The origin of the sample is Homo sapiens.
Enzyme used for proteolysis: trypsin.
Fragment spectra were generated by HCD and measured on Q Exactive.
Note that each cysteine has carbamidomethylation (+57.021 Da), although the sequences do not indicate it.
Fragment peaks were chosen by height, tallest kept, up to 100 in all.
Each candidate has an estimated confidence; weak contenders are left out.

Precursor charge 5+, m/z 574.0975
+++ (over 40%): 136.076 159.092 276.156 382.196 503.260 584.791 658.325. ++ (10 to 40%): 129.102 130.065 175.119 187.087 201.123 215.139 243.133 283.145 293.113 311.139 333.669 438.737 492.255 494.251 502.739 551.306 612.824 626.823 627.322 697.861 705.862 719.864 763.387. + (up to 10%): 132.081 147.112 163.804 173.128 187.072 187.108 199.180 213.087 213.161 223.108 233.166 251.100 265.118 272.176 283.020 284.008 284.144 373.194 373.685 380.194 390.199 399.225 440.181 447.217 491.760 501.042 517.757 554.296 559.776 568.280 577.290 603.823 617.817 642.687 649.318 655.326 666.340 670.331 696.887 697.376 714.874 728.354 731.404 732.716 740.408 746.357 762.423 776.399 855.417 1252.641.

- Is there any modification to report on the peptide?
  Yes. Mods: deamidation on N19.

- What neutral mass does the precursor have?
  A neutral mass of 2865.451 Da follows from (m/z − 1.00728) × 5.

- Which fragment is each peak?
  136.08 immonium Y | 159.09 immonium W | 175.12 y1 | 187.07 internal-EG | 213.09 internal-PN(deam) | 213.16 internal-VL | 215.14 a2 | 243.13 b2 | 265.12 internal-YE-28 | 276.16 y4^2 | 283.15 internal-FY-28 | 293.11 internal-YE | 311.14 internal-FY | 333.67 y5^2 | 373.69 y6-17^2 | 380.19 b3 | 382.20 y6^2 | 390.20 y9^3 | 399.23 internal-VLEG | 438.74 y7^2 | 440.18 internal-FYE | 494.25 y8-18^2 | 503.26 y8^2 | 551.31 y4 | 568.28 b10-18^2 | 577.29 b10^2 | 584.79 y9^2 | 617.82 b11-18^2 | 626.82 b11^2 | 627.32 b11^2+i | 658.33 y10^2 | 666.34 y5 | 705.86 y11-18^2 | 714.87 y11^2 | 719.86 b12^2 | 746.36 y6-17 | 763.39 y6 | 776.40 b13^2 | 1252.64 b11

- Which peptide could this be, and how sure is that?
  * EIHSCKVLEGVWIFYELPN(deam)YRGR (confident, 99%)